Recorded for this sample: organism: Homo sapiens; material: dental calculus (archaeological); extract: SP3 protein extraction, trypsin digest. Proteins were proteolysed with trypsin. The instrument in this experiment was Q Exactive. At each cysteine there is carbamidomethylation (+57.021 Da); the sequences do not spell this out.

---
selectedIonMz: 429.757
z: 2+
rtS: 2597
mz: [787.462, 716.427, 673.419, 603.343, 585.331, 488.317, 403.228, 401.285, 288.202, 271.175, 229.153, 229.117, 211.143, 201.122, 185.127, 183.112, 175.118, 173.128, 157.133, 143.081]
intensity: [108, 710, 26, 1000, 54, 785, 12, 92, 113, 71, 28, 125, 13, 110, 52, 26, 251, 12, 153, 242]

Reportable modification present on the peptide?
No reportable modification.

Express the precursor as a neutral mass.
857.499 Da. Working: subtract the proton mass 1.00728 from the m/z, then multiply by 2.

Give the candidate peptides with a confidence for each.
AALDSIIR [very high]

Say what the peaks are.
603.343,y5
488.317,y4
716.427,y6
175.118,y1
143.081,b2
157.133,int(AL-CO)
229.117,int(LD)
288.202,y2
201.122,int(SI)
787.462,y7
401.285,y3
271.175,y2-NH3
585.331,y5-H2O
185.127,int(AL)
183.112,int(SI-H2O)
173.128,int(SI-CO)

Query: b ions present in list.
b2.